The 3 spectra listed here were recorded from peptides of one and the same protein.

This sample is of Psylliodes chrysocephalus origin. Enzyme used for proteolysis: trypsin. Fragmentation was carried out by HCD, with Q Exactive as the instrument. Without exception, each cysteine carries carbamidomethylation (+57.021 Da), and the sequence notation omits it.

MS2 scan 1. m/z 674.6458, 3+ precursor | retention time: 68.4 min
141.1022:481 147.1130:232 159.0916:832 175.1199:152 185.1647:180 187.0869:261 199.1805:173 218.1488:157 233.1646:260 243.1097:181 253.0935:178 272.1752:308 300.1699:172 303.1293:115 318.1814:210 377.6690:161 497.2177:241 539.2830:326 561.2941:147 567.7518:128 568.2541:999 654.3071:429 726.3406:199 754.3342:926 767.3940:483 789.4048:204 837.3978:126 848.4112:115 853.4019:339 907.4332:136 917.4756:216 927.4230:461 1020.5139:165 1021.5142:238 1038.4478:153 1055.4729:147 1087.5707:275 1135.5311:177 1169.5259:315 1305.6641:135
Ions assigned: 147.11 -> y1, 159.09 -> W immonium, 218.15 -> y2, 243.11 -> int(NQ), 253.09 -> b2, 377.67 -> b6++, 497.22 -> b4, 539.28 -> y5, 568.25 -> b5, 654.31 -> y6, 726.34 -> a6, 754.33 -> b6, 767.39 -> y7, 853.40 -> b7, 927.42 -> y8, 1038.45 -> y9-NH3, 1055.47 -> y9, 1169.53 -> y10
Assignment: HDMLAWVNQCLDSSFAK
Assignment confidence: 99%

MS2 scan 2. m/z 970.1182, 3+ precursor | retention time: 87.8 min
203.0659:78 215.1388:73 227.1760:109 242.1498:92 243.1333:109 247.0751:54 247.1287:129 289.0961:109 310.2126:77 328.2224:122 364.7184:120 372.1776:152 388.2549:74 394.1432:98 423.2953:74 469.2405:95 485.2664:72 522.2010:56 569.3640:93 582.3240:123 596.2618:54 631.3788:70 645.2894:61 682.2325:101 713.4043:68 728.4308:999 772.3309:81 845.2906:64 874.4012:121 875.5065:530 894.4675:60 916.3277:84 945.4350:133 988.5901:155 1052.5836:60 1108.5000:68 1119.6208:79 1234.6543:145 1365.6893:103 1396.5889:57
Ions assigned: 215.14 -> a2, 242.15 -> int(QL), 243.13 -> b2, 247.08 -> int(MD), 289.10 -> int(CQ), 364.72 -> y7++, 372.18 -> b3, 388.25 -> y3, 394.14 -> int(FMD), 469.24 -> int(PGSVQ), 485.27 -> b4, 522.20 -> int(QFMD), 582.32 -> int(PGSVQL), 631.38 -> y6, 645.29 -> b5, 728.43 -> y7, 874.40 -> b8, 875.51 -> y8, 945.44 -> b9, 988.59 -> y9, 1108.50 -> b10, 1119.62 -> y10, 1234.65 -> y11, 1365.69 -> y12, 1396.59 -> b12
Assignment: IEELCTGAAYCQFMDMLFPGSVQLK
Assignment confidence: 99%

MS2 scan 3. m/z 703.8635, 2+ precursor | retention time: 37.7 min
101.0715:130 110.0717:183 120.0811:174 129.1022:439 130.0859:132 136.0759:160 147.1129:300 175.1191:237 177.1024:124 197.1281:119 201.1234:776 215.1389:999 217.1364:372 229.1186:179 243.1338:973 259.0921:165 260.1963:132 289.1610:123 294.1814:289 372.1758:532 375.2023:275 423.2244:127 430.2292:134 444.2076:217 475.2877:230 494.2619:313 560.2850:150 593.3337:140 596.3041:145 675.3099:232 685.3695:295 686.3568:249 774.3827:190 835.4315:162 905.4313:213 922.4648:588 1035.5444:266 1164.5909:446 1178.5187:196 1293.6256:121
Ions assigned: 101.07 -> Q immonium, 120.08 -> F immonium, 129.10 -> y1-H2O, 130.09 -> y1-NH3, 147.11 -> y1, 201.12 -> int(LS), 215.14 -> a2, 243.13 -> b2, 259.09 -> int(EE), 294.18 -> y2, 372.18 -> b3, 423.22 -> y3, 444.21 -> int(ELSN), 494.26 -> y4, 593.33 -> y5, 835.43 -> y7, 905.43 -> y8-NH3, 922.46 -> y8, 1035.54 -> y9, 1164.59 -> y10, 1293.63 -> y11
Assignment: IEELSNQVAEFK
Assignment confidence: 99%

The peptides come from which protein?
Microtubule-associated protein RP/EB family member 1 (PSYICH_LOCUS1335, A0A9P0CHY6).

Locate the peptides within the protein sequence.
HDMLAWVNQCLDSSFAK (18-34), IEELCTGAAYCQFMDMLFPGSVQLK (35-59), IEELSNQVAEFK (210-221).

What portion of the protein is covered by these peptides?
Coverage by residue: 54 of 284 (19%).